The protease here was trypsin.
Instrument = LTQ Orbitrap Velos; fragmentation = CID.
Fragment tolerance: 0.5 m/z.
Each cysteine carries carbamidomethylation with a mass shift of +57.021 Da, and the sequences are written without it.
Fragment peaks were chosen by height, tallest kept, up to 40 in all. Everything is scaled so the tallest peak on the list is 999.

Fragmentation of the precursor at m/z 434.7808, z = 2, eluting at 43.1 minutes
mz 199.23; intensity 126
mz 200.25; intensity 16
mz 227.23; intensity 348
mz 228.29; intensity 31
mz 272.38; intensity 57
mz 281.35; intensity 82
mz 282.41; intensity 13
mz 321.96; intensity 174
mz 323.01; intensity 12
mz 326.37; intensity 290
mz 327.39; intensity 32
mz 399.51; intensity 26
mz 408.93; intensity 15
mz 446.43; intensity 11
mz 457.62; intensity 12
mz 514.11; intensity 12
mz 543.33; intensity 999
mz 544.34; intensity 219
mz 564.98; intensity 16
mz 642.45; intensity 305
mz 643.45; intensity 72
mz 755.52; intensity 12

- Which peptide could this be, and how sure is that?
  LLVPLSAR
Match confidence: confident, 98%

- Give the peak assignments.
  m/z 543.33: y(5)
m/z 272.38: y(5)(2+)
m/z 642.45: y(6)
m/z 321.96: y(6)(2+)
m/z 227.23: b(2)
m/z 326.37: b(3)
m/z 199.23: a(2)
m/z 544.34: y(5) iso1
m/z 643.45: y(6) iso1

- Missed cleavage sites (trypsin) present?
  No, none.

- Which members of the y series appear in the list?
  y5 and y6.